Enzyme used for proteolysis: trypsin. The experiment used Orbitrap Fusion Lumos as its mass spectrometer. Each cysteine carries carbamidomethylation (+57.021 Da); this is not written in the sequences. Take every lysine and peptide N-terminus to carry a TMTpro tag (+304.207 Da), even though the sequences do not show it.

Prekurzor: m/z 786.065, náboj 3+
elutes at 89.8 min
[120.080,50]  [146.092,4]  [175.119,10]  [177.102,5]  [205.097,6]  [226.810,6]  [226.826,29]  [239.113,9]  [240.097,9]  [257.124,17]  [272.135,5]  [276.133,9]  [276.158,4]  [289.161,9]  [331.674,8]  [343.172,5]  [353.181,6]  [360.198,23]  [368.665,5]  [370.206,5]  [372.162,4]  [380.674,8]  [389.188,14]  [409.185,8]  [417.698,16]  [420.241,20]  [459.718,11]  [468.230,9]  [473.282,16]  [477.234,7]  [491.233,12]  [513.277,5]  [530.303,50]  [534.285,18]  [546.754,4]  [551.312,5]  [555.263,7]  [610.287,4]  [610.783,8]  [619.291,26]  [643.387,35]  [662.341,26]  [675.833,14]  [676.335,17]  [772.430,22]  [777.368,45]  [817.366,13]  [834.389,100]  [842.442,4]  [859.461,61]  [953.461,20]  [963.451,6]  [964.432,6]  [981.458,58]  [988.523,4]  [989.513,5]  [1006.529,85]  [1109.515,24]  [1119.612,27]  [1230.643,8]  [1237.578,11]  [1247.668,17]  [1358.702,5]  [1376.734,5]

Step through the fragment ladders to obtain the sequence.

For the precursor at m/z 786.065 in charge state 3+, the neutral mass is 2355.173 Da.

y series (read from the C-terminus; start 19.018, water plus a proton):
y1 175.119: +156.101 = R
y2 289.161: +114.042 = N
y3 360.198: +71.037 = A
y4 473.282: +113.084 = L/I
y5 530.303: +57.021 = G
y6 643.387: +113.084 = L/I
y7 772.430: +129.043 = E
y8 859.461: +87.031 = S
y9 1006.529: +147.068 = F
y10 1119.612: +113.083 = L/I
y11 1247.668: +128.056 = Q
Gap between the last y ion and the whole peptide (MH+): 1108.51 = an open gap

b series, N-terminal residue first, counted from a proton (1.007):
b1 420.241: +419.234 = D with the terminal +304.21
b2 534.285: +114.044 = N
b3 662.341: +128.056 = Q
b4 777.368: +115.027 = D
b5 834.389: +57.021 = G
b6 981.458: +147.069 = F
b7 1109.515: +128.057 = Q
b8 1237.578: +128.063 = Q

The spectrum is assigned to DNQDGFQQLFSELGIANR, calculated mass 2355.178 Da. Telling L from I takes more than these masses.

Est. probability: 99%
What each peak is: 834.39: b5; 1006.53: y9; 859.46: y8; 981.46: b6; 530.30: y5; 120.08: immonium F; 777.37: b4; 643.39: y6; 1119.61: y10; 662.34: b3; 1109.52: b7; 360.20: y3; 772.43: y7; 953.46: a6; 420.24: b1; 534.29: b2; 257.12: int QQ; 1247.67: y11; 473.28: y4; 817.37: b5-NH3; 1237.58: b8; 175.12: y1; 289.16: y2; 276.13: int FQ; 1230.64: y11-NH3; 477.23: int LFSE; 964.43: b6-NH3; 963.45: b6-H2O; 205.10: int GF; 272.14: y2-NH3; 177.10: int GF-CO; 1358.70: y12-NH3; 343.17: y3-NH3; 370.21: int QQL; 513.28: y5-NH3; 988.52: y9-H2O; 842.44: y8-NH3